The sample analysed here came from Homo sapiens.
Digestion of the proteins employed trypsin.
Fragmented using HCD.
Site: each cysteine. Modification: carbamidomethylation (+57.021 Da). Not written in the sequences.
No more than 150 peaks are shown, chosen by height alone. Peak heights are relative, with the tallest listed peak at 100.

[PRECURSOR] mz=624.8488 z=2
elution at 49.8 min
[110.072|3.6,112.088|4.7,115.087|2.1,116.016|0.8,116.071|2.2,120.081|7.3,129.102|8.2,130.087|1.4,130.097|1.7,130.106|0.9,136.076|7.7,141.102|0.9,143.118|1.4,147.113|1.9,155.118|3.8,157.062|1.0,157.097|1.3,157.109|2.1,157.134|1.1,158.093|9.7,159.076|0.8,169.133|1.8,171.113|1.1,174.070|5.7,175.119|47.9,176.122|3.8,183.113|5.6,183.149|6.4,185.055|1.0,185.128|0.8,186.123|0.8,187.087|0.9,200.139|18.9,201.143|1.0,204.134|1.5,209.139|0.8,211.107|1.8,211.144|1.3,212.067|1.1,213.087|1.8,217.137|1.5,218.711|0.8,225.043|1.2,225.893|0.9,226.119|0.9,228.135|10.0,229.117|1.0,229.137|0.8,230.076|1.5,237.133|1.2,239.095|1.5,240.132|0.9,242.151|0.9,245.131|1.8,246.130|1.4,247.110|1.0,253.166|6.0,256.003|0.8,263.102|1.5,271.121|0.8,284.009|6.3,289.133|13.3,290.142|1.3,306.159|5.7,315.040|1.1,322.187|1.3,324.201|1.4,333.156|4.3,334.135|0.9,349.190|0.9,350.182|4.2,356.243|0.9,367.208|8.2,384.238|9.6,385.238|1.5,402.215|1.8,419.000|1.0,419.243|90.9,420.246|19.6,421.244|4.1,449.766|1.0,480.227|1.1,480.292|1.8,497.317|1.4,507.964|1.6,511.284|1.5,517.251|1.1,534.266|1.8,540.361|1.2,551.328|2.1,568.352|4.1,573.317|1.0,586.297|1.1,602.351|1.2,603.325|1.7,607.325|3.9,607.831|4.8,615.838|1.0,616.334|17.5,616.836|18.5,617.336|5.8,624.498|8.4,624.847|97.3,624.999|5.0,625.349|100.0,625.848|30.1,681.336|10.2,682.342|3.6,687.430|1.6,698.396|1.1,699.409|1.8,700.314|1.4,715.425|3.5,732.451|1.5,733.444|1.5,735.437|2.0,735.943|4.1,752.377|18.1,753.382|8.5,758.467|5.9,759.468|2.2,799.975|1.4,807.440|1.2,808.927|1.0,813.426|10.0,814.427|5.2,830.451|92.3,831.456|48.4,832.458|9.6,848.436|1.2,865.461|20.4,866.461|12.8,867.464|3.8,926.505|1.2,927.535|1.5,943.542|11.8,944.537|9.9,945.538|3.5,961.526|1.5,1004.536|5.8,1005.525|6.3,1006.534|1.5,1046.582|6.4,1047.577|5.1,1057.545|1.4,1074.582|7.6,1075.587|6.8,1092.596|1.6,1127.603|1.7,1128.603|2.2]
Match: NLRLAFDIMR (99%)
Modified residues: none
Molecular formula: C55H93N17O14S
Monoisotopic mass: 1247.6809 Da
Peaks accounted for:
  112.09 imm(R-NH3)
  120.08 imm(F)
  157.11 y1-H2O
  157.13 int LA-CO
  158.09 y1-NH3
  175.12 y1
  176.12 y1 isotope
  185.13 int LA
  200.14 a2
  201.14 a2 isotope
  211.11 b2-NH3
  217.14 int IM-CO
  228.14 b2
  229.12 int DI
  229.14 b2 isotope
  245.13 int IM
  263.10 int FD
  289.13 y2-NH3
  306.16 y2
  356.24 a3
  367.21 b3-NH3
  384.24 b3
  385.24 b3 isotope
  402.22 y3-NH3
  419.24 y3
  420.25 y3 isotope
  480.29 b4-NH3
  497.32 b4
  511.28 y8^2+
  517.25 y4-NH3
  534.27 y4
  540.36 a5
  551.33 b5-NH3
  568.35 b5
  615.84 precursor-H2O^2+
  616.33 precursor-NH3^2+
  616.84 precursor-NH3^2+ isotope
  617.34 precursor-NH3^2+ 2nd isotope
  624.85 precursor^2+
  625.35 precursor^2+ isotope
  625.85 precursor^2+ 2nd isotope
  681.34 y5
  682.34 y5 isotope
  687.43 a6
  698.40 b6-NH3
  715.43 b6
  752.38 y6
  753.38 y6 isotope
  813.43 b7-NH3
  814.43 b7-NH3 isotope
  830.45 b7
  831.46 b7 isotope
  832.46 b7 2nd isotope
  848.44 y7-NH3
  865.46 y7
  866.46 y7 isotope
  867.46 y7 2nd isotope
  926.51 b8-NH3
  943.54 b8
  1004.54 y8-NH3
  1046.58 a9
  1047.58 a9 isotope
  1057.55 b9-NH3
  1074.58 b9
  1075.59 b9 isotope